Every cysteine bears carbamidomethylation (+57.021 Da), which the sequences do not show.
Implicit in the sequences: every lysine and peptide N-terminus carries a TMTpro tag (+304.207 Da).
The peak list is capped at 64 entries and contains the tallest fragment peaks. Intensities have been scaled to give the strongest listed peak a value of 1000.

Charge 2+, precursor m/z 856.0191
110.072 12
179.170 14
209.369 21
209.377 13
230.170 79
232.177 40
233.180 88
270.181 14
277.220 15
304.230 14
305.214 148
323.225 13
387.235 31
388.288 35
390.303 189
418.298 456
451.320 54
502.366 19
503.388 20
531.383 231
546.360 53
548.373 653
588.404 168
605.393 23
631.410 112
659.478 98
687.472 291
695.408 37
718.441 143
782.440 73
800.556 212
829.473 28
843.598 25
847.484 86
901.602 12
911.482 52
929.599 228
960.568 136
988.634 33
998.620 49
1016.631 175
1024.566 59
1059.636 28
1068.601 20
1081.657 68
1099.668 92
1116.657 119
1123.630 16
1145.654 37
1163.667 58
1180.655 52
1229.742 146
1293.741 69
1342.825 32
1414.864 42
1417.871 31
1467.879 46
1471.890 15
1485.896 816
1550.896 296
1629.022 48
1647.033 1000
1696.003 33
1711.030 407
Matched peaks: y1 at 451.320; y2 at 548.373; y3 at 695.408; y4 at 782.440; y5 at 911.482; y6 at 1024.566; y7 at 1123.630; y8 at 1180.655; y9 at 1293.741; b1 at 418.298; b2 at 531.383; b3 at 588.404; b4 at 687.472; b5 at 800.556; b6 at 929.599; b7 at 1016.631; b8 at 1163.667; y3-CH4SO at 631.410; y4-CH4SO at 718.441; y5-CH4SO at 847.484; y6-CH4SO at 960.568; y7-CH4SO at 1059.636; y8-CH4SO at 1116.657; y9-CH4SO at 1229.742; b7-H2O at 998.620; b8-CH4SO at 1099.668; b8-H2O at 1145.654; a1 at 390.303; a2 at 503.388; a4 at 659.478; a6 at 901.602; a7 at 988.634; precursor at 1711.030; internal-LGV at 270.181; tag ion at 305.214
Shortlist:
1. ILGVLESM(ox)PK, probability 0.99
Molecular formula: C65[13C]14H137N13[15N]4O21S
Theoretical neutral mass: 1710.0247 Da
Share of listed intensity explained: 62%
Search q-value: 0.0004
Source protein: NADH dehydrogenase [ubiquinone] 1 alpha subcomplex subunit 5 (NDUFA5, A0A9F2N1C2)
Location: 31-40
Measured neutral mass: 1710.024 Da

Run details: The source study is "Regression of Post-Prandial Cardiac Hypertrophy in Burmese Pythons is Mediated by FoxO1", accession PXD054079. Source organism: Python bivittatus. Sample conditions: material: heart ventricle tissue; mixed: pooled feeding timepoints (TMT multiplex). The protein sample was treated with trypsin for digestion. The peptides were measured on Q Exactive HF-X. Charge deconvolution was applied to those fragments whose charge was readable.